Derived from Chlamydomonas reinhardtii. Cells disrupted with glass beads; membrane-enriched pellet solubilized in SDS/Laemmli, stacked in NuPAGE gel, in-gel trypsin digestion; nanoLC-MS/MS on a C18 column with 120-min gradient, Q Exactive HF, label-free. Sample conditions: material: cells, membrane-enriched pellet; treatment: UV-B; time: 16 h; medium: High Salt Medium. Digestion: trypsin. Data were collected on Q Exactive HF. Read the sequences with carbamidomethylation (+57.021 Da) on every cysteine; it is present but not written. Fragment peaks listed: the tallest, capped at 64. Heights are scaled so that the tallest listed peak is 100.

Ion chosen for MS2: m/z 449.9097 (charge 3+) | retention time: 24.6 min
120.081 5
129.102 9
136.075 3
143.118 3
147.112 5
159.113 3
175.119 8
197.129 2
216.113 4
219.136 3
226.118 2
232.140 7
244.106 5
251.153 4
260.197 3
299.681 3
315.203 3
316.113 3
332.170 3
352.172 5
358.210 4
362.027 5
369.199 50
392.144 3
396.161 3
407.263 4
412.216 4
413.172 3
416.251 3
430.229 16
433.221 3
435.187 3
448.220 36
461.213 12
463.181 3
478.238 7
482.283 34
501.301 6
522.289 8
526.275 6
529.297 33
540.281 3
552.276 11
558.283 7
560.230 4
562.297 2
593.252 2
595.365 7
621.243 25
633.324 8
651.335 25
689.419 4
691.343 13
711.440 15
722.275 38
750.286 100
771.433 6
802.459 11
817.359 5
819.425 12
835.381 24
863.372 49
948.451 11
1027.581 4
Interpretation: SVKDVPAEDFIK (0.99)
Modifications: none
Formula: C61H98N14O20
Monoisotopic mass: 1346.7082 Da
Precursor error: -0.7 ppm
Matched intensity: 20%
Cleavages seen: 8 of 11
Protein: Small ribosomal subunit protein eS19 (CHLRE_02g106600v5, A8I403)
Residues: 8-19
Annotated peaks: 529.297 is b5 | 651.335 is y5 | 430.229 is b4 | 819.425 is y7 | 129.102 is y1-H2O | 633.324 is y5-H2O | 522.289 is y4 | 501.301 is a5 | 147.112 is y1 | 120.081 is imm. F | 407.263 is y3 | 412.216 is b4-H2O | 159.113 is a2 | 315.203 is b3 | 260.197 is y2